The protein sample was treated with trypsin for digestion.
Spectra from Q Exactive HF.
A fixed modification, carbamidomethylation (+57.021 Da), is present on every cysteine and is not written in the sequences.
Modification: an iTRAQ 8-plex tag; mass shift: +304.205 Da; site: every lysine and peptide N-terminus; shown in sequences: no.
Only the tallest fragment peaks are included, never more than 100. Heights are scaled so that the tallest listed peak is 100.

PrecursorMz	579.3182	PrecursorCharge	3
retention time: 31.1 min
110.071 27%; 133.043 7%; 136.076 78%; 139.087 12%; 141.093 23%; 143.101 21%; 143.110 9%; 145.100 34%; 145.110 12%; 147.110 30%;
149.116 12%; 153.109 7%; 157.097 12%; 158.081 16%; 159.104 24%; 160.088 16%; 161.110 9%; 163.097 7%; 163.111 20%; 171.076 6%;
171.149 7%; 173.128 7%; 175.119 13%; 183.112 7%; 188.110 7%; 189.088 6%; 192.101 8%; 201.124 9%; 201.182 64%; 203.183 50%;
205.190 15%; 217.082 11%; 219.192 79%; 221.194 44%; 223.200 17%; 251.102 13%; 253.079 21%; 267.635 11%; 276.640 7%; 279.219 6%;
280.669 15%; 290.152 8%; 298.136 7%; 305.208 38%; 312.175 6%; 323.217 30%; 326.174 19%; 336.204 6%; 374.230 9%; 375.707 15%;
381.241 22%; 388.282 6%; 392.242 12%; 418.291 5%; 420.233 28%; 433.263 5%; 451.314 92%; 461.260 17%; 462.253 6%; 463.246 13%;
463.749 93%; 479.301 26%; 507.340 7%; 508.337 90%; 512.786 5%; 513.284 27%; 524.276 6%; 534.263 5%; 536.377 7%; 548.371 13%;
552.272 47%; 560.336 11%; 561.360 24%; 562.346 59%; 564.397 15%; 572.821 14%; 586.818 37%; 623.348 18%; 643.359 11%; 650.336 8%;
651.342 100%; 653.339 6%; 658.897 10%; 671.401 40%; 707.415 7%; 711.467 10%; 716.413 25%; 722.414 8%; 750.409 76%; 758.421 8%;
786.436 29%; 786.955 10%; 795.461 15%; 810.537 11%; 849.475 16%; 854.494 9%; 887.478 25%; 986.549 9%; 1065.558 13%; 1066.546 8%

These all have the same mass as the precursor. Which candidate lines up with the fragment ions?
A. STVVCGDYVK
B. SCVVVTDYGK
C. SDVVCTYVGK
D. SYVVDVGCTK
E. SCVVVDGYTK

B

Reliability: near certain, 99%
Fragment ions: C(cam) immonium at 133.043 | Y immonium at 136.076 | y3^2 at 336.204 | b1 at 392.242 | y1 at 451.314 | y2 at 508.337 | a2 at 524.276 | b2-H2O at 534.263 | b2 at 552.272 | a3 at 623.348 | b3 at 651.342 | y3 at 671.401 | a4 at 722.414 | b4 at 750.409 | y4 at 786.436 | b5 at 849.475 | y5 at 887.478 | y6 at 986.549 | b7 at 1065.558